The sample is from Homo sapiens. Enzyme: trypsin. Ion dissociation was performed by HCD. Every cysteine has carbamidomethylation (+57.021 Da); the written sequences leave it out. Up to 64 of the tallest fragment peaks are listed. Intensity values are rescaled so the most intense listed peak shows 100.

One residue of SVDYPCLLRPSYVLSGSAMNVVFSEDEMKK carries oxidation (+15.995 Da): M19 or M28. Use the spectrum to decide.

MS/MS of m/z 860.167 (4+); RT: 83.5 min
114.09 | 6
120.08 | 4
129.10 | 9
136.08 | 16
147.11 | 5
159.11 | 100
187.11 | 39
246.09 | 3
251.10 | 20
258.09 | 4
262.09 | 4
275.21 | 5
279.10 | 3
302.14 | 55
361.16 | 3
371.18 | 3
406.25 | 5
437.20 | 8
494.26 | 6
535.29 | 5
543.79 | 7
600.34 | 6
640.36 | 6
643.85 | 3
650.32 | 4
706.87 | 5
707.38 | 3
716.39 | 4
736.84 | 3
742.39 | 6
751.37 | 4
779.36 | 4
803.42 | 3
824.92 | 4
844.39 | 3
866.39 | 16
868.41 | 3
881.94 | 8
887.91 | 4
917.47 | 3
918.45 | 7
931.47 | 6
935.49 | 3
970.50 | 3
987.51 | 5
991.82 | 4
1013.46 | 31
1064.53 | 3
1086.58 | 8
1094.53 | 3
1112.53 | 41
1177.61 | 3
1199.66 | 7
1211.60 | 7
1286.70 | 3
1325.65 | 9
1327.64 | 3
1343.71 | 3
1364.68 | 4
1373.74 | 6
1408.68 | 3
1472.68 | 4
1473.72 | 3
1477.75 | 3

Site assignment: M19 (SVDYPCLLRPSYVLSGSAM(+15.99)NVVFSEDEMKK). Modification at M19 explains y7 at 866.39, y8 at 1013.46 and y9 at 1112.53; modification at M28 does not.

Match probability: 0.99
Assigned peaks: 159.11 a2; 302.14 b3; 1112.53 y9; 187.11 b2; 1013.46 y8; 251.10 internal-SY; 136.08 imm. Y; 866.39 y7; 129.10 y1-H2O; 1325.65 y11; 1211.60 y10; 640.36 internal-PCLLR; 535.29 y4; 275.21 y2; 147.11 y1; 406.25 y3; 258.09 internal-PC; 262.09 internal-M(+15.99)N; 120.08 imm. F; 650.32 y5; 991.82 y26^3; 779.36 y6; 1472.68 y12; 887.91 y16^2; 371.18 internal-PCL; 361.16 internal-M(+15.99)NV; 279.10 internal-DY; 1408.68 y12-CH4SO; 844.39 y15^2; 736.84 y12^2; 1094.53 y9-H2O